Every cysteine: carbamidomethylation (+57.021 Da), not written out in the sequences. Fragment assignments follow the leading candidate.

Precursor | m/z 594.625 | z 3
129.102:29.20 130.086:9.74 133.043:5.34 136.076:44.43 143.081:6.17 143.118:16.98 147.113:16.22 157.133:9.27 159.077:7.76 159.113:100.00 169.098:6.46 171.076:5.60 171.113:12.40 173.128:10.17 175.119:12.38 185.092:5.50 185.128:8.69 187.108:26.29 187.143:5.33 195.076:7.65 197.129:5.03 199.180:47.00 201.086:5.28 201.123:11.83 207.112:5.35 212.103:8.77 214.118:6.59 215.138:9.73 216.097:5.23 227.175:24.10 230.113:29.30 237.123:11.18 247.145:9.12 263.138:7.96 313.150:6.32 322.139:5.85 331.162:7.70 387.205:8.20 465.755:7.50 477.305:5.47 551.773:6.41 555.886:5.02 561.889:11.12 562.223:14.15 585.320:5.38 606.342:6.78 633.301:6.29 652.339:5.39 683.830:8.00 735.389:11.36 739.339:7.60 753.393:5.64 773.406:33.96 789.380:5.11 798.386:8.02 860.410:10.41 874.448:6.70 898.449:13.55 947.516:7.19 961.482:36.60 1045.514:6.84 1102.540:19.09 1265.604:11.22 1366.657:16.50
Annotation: 147.113: y1 +K, 477.305: y4 +TTK, 606.342: y5 +E, 735.389: y6 +E, 898.449: y7 +Y, 1045.514: y8 +F, 1102.540: y9 +G, 551.773: y9²⁺, 1265.604: y10 +Y, 633.301: y10²⁺, 1366.657: y11 +T, 683.830: y11²⁺, 798.386: y13²⁺ +TQ, 187.108: b2 +SV, 129.102: y1-H2O, 130.086: y1-NH3, 739.339: y12-NH3²⁺, 789.380: y13-H2O²⁺, 169.098: b2-H2O, 159.113: a2, 313.150: internal TQT-H2O, 322.139: internal TYG, 331.162: internal TQT, 136.076: imm. Y
Candidates, best first: {"SVTQTYGFYEETTKK": "confident"}
PTMs: none | Formula: C80H120N18O28 | Theoretical neutral mass: 1780.8519 Da | Share of listed intensity explained: 46% | Bond coverage: 10 of 14 | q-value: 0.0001 | Taxon: Giardia intestinalis | Observed mass: 1780.853 Da | Stretches of unproven order: S1-V2, T3-Q4, T12-K14

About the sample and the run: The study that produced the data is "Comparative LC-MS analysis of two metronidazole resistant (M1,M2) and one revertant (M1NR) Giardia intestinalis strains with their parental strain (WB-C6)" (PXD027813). The material is from Giardia lamblia ATCC 50803. The sample: material: trophozoite cells; medium: TYI-S-33; strain: WB-C6; genotype: parental, metronidazole sensitive. For digestion, trypsin was used. Spectra were acquired by HCD fragmentation; the instrument was Q Exactive Plus.